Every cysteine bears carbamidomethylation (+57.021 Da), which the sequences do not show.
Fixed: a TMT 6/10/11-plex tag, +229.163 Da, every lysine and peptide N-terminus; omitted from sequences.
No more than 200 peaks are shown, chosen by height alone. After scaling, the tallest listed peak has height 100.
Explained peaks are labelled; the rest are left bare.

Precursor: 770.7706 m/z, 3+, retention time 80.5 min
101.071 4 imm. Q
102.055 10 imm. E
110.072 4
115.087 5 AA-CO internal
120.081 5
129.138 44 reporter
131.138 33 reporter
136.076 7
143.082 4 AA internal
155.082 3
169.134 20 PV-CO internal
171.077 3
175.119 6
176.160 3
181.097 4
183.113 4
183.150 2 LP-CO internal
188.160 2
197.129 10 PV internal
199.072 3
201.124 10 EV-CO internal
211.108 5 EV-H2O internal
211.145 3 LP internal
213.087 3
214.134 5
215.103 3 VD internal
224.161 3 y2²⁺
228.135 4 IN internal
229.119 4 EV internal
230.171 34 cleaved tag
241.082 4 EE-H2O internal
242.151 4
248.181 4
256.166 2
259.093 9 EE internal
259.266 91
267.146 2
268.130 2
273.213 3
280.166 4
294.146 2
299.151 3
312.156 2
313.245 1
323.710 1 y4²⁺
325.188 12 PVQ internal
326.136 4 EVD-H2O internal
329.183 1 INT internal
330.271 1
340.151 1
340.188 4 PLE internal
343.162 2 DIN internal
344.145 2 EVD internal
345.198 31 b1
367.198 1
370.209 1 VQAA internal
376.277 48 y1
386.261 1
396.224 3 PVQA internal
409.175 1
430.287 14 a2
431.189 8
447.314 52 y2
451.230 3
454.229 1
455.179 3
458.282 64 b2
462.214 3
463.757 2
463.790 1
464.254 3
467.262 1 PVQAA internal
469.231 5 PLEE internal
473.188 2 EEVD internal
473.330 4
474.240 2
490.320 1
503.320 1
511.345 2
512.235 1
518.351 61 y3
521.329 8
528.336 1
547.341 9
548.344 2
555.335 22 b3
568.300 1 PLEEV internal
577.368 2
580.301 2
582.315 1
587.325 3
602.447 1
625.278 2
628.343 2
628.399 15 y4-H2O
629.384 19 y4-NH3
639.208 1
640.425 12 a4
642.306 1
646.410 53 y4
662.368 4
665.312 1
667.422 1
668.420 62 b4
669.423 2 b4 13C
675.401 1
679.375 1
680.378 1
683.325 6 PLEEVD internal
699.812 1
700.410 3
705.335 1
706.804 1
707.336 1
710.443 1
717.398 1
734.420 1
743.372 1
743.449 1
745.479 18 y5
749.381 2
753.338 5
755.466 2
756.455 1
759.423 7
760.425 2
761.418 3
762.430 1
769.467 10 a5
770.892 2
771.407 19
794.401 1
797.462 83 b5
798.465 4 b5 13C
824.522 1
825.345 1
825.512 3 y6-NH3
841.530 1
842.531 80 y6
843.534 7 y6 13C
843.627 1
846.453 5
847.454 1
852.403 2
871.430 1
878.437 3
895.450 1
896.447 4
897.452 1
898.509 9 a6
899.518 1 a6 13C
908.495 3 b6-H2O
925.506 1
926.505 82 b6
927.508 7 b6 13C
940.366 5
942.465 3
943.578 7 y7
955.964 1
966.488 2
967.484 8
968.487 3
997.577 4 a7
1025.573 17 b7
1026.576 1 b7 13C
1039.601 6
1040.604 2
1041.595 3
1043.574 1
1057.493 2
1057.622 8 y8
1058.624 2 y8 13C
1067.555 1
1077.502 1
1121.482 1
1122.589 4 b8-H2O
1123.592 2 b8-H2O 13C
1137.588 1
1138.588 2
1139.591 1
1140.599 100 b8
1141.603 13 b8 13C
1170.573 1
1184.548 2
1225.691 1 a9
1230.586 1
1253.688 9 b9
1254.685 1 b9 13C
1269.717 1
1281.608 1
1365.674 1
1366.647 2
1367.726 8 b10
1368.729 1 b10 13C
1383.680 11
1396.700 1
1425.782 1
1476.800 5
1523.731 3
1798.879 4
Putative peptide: DLPLEEVDINTPVQAAK
Assignment confidence: 0.99
Modifications: only the fixed ones
Monoisotopic mass: 2309.2884 Da
Mass error: +0.7 ppm
Intensity explained: 74%
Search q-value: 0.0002
From protein: Uracil phosphoribosyltransferase (upp, P39149)
Position in protein: 47-63
Species: Bacillus subtilis
Measured neutral mass: 2309.290 Da

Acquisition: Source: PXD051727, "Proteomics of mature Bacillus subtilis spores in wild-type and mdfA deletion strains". Biological source: Bacillus subtilis PY79. The sample: strain: PY79; material: mature spores; extract: high pH reversed-phase peptide fraction; fraction: 2. Protein cleavage by trypsin. Which instrument? Orbitrap Fusion.